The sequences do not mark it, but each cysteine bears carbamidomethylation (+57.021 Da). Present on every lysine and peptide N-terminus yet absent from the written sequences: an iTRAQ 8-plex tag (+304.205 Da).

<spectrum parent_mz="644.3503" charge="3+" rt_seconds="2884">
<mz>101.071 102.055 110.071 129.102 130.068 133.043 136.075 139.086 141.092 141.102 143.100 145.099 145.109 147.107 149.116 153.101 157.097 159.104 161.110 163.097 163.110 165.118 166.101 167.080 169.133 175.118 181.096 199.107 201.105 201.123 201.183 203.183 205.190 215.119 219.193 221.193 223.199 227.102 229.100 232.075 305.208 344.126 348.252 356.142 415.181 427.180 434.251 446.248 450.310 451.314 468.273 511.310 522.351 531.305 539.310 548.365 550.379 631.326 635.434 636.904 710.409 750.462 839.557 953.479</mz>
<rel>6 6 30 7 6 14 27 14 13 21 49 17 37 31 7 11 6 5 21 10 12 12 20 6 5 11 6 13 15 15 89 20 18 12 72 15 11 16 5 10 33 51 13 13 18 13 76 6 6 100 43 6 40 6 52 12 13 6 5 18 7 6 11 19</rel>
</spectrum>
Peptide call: YAPTTDPMDIAK
Certainty: very strong
Competing matches: none close
PTMs: only the fixed ones
Elemental formula: C72[13C]14H139N19[15N]2O26S
Calculated mass: 1930.0331 Da
Precursor mass error: -2.1 ppm
Matched intensity: 31%
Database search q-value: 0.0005
Order not fixed by the main ion series: P3-D6, P7-M8
Peaks accounted for: 136.075 [Y immonium]; 305.208 [cleaved tag]; 344.126 [DPM internal]; 415.181 [PTTD internal]; 451.314 [y1]; 468.273 [b1]; 511.310 [a2]; 522.351 [y2]; 539.310 [b2]; 635.434 [y3]; 750.462 [y4]; 953.479 [b6]

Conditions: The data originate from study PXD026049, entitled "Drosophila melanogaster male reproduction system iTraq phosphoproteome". The specimen is from Drosophila melanogaster. Conditions of this sample: material: male reproductive system (testis, accessory gland, ejaculatory duct, ejaculatory bulb); extract: TiO2 phosphopeptide enrichment; mixed conditions: Wolbachia wMel-infected and uninfected males, 3 replicates each. Protein digestion was performed with trypsin. For these measurements the instrument was Q Exactive HF and fragmentation was done by HCD.